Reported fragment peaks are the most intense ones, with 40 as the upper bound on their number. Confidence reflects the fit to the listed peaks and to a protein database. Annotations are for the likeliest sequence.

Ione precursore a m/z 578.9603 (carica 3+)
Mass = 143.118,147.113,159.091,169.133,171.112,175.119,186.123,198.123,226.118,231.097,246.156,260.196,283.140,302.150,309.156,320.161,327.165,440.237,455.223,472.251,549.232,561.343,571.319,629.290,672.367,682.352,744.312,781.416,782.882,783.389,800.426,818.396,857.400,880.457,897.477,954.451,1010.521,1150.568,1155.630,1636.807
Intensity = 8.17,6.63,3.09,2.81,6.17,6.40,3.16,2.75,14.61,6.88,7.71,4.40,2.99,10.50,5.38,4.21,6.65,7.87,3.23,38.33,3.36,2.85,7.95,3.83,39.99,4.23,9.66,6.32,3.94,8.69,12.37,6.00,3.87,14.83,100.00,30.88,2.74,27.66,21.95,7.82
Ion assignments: 143.118 = a(2); 171.112 = b(2); 175.119 = y(1); 781.416 = y(6); 782.882 = y(14) 2+; 857.400 = b(9); 954.451 = b(10)
Best hit: LGDGARESAPYRGMVR, 0.90
Elemental formula: C72H119N25O23S | Calculated monoisotopic mass: 1733.8631 Da | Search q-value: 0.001 | Source protein: Mitochondrial uncoupling protein 4 (SLC25A27, O95847) | Position in protein: 58-73 | Species: Homo sapiens | Precursor neutral mass: 1733.859 Da | Order not shown by the fragments: L1-G2, D3-A9, Y11-V15

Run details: Organism of origin: Homo sapiens. The study develops a BioID proximity-labelling design for endogenous p53 in which a T2A-BirA* module is knocked into the TP53 locus and a base editor converts T2A cleavage into a p53-BirA* fusion, giving isogenic control and bait populations. Endogenous-design samples are compared with forced overexpression of p53-BirA* and parental controls by label-free quantification after doxorubicin treatment, in biological triplicate. Sample details: strain: HCT116; material: cells; treatment: doxorubicin and biotin; dose: doxorubicin 1 µM; biotin 50 µM; time: 24 h; medium: McCoy's 5A with dialyzed FBS; extract: streptavidin enrichment of biotinylated proteins. Peptides were generated by digestion with trypsin. For these measurements the instrument was Q Exactive. Fragment peaks have been charge-reduced to 1+ wherever their charge could be determined.